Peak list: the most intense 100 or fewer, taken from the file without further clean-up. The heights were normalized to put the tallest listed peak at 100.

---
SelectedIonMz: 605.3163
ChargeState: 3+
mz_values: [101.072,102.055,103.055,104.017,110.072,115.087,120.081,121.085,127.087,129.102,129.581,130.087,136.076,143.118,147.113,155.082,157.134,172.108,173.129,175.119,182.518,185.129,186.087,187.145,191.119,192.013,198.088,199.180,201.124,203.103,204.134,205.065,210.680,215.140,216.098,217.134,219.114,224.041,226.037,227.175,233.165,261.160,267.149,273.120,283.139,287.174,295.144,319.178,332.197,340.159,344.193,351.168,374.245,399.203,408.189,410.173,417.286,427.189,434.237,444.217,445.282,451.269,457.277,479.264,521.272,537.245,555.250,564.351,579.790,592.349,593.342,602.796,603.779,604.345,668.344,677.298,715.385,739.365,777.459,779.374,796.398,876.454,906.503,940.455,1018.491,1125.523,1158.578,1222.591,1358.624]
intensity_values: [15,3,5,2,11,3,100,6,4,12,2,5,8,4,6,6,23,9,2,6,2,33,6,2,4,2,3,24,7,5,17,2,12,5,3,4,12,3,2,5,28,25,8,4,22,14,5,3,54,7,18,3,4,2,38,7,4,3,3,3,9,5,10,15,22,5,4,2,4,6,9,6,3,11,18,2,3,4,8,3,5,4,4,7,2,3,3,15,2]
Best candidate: IAFLFPGQGSQFIGM[+15.9949]GK
Chance of being right: 99%
PTMs: oxidation on M15
Molecular formula: C85H128N20O22S
Mass error: +2.1 ppm
Share of listed intensity explained: 71%
Bonds covered: 12 of 16
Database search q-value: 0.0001
Protein: Malonyl CoA-acyl carrier protein transacylase (fabD, P71019)
Residues: 4-20
Observed mass: 1812.927 Da
Peaks accounted for:
101.07  imm(Q)
120.08  imm(F)
121.09  imm(F) isotope
127.09  PG-28 internal
129.10  y_1-18
130.09  y_1-17
147.11  y_1
155.08  PG internal
157.13  a_2
185.13  b_2
186.09  GQ internal
191.12  AF-28 internal
198.09  SQ-18 internal
204.13  y_2
205.07  GM[+15.9949] internal
216.10  SQ internal
219.11  AF internal
233.17  FL-28 internal
261.16  FL internal
273.12  QGS internal
283.14  PGQ internal
332.20  b_3
340.16  PGQG internal
344.19  y_4-64
351.17  y_3
408.19  y_4
417.29  a_4
445.28  b_4
457.28  y_5-64
479.26  AFLF internal
521.27  y_5
555.25  PGQGSQ internal
564.35  a_5
592.35  b_5
602.80  y_12-18^2+
604.35  y_6-64
668.34  y_6
779.37  y_7-17
796.40  y_7
876.45  y_9-64
940.46  y_9
1222.59  y_12

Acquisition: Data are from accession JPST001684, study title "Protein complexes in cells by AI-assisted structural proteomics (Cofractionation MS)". Sampled organism(s): Bacillus subtilis subsp. subtilis str. 168. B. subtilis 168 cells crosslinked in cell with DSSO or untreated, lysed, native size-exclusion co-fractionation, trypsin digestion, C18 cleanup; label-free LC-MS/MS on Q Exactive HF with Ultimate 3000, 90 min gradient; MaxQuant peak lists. Conditions of this sample: strain: 168. Proteolysis was carried out with trypsin.